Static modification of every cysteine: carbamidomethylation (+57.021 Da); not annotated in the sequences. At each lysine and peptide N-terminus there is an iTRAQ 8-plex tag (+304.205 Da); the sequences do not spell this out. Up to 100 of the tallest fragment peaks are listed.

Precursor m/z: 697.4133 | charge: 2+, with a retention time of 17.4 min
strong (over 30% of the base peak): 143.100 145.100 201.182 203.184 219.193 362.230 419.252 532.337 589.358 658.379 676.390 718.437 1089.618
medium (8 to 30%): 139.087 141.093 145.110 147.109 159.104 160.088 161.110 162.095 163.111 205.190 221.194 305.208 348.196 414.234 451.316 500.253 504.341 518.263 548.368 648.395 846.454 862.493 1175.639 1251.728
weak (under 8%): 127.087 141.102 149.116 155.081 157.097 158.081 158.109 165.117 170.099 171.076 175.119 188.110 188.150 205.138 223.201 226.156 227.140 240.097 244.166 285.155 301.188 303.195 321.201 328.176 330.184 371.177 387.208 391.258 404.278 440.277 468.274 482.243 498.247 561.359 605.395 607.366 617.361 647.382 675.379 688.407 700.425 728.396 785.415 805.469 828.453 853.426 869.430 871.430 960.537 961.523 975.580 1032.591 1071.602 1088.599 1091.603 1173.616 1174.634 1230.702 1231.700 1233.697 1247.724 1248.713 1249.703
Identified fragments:
451.316 → y1 +K
548.368 → y2 +P
605.395 → y3 +G
718.437 → y4 +P(ox)
805.469 → y5 +S
862.493 → y6 +G
975.580 → y7 +L
1032.591 → y8 +G
362.230 → b1 +G
419.252 → b2 +G
532.337 → b3 +L
589.358 → b4 +G
676.390 → b5 +S
846.454 → b7 +P(ox)G
700.425 → y4-H2O
658.379 → b5-H2O
828.453 → b7-H2O
391.258 → a2
504.341 → a3
561.359 → a4
648.395 → a5
688.407 → precursor-H2O++
Possible sequences:
1. GGLGSP(ox)GPK | 0.90
Modified residues: oxidation on P6 | Calculated mass: 1392.8186 Da | Mass error: -4.7 ppm | Explained intensity: 36% | Bond coverage: 8 of 8 | Taxon: Homo sapiens | Observed mass: 1392.812 Da | Stretches of unproven order: none

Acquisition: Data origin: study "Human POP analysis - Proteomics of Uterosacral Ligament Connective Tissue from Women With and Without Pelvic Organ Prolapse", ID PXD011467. The sample material stems from Homo sapiens. Experimental condition: material: uterosacral ligament connective tissue. The protease here was trypsin. The instrument in this experiment was Q Exactive.